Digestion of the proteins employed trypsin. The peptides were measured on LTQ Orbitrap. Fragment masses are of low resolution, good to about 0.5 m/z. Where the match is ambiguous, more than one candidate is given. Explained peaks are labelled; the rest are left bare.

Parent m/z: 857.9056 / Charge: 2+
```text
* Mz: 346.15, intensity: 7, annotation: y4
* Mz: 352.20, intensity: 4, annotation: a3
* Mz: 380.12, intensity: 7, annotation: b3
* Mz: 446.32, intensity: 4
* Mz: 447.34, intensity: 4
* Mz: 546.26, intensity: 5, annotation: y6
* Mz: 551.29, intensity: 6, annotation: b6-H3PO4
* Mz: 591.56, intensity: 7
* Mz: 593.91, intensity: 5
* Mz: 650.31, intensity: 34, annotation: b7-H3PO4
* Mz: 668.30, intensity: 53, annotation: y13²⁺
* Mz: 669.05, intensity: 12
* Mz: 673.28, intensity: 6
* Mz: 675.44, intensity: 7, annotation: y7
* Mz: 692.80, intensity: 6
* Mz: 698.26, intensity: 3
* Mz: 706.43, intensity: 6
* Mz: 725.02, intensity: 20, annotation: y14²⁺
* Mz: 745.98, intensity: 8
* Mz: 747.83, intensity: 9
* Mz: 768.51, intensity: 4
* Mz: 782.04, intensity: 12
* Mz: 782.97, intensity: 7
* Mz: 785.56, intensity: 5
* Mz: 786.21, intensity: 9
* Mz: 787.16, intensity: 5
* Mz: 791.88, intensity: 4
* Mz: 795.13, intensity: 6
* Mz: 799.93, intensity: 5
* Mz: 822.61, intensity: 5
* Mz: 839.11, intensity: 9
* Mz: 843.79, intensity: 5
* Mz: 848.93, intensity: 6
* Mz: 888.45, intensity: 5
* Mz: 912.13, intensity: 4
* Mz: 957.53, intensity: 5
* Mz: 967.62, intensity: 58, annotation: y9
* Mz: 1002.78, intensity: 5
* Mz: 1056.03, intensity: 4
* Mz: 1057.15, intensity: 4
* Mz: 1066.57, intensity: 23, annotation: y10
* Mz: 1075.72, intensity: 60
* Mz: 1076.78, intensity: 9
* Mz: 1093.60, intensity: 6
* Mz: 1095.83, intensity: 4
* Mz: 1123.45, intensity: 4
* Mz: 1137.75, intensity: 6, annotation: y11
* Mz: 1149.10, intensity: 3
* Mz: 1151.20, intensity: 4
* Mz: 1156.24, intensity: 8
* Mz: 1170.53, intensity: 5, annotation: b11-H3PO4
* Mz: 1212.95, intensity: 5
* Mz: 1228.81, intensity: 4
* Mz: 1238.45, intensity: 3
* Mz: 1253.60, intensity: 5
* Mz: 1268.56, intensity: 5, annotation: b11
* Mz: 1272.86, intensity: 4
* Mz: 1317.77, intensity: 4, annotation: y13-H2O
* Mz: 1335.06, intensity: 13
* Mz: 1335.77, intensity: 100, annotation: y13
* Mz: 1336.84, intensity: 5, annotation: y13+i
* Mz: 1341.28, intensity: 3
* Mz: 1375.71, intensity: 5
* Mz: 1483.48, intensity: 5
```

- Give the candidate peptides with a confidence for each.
  S[Phospho]VLPTAVYEEVTGGGR, 0.99

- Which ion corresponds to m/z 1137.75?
  m/z 1137.75, ion y11, the last 11 residues (AVYEEVTGGGR), charge 1+.